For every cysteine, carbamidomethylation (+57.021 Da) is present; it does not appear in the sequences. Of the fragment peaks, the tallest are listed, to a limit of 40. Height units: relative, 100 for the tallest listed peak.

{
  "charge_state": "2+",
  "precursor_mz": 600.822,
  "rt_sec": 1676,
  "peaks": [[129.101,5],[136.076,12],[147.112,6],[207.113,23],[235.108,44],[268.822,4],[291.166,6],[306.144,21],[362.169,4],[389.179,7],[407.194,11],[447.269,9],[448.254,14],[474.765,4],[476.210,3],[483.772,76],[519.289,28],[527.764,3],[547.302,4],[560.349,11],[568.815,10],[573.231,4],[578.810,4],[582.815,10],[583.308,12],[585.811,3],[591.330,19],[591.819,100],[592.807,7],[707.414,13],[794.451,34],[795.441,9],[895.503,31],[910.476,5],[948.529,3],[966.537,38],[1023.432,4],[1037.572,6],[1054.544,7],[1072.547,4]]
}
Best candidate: YAATSFLRGSK
Est. probability: 0.99
Competing matches: none
Modified residues: none | Theoretical neutral mass: 1199.6299 Da | Explained intensity: 84% | Backbone bonds with an ion: 9 of 10 | Residues whose order the peaks leave open: G9-S10
Fragment matches:
| m/z | ion |
|---|---|
| 129.101 | y1-H2O |
| 136.076 | immonium Y |
| 147.112 | y1 |
| 207.113 | a2 |
| 235.108 | b2 |
| 291.166 | y3 |
| 306.144 | b3 |
| 389.179 | b4-H2O |
| 407.194 | b4 |
| 447.269 | y4 |
| 448.254 | y8^2 |
| 474.765 | y9-H2O^2 |
| 476.210 | b5-H2O |
| 483.772 | y9^2 |
| 519.289 | y10^2 |
| 527.764 | b10^2 |
| 560.349 | y5 |
| 591.819 | precursor-H2O^2 |
| 707.414 | y6 |
| 794.451 | y7 |
| 895.503 | y8 |
| 910.476 | b8 |
| 948.529 | y9-H2O |
| 966.537 | y9 |
| 1037.572 | y10 |
| 1054.544 | b10 |

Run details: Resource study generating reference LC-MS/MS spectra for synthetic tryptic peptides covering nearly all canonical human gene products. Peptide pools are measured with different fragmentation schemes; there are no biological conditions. Frag. method: HCD. Material: synthetic peptides.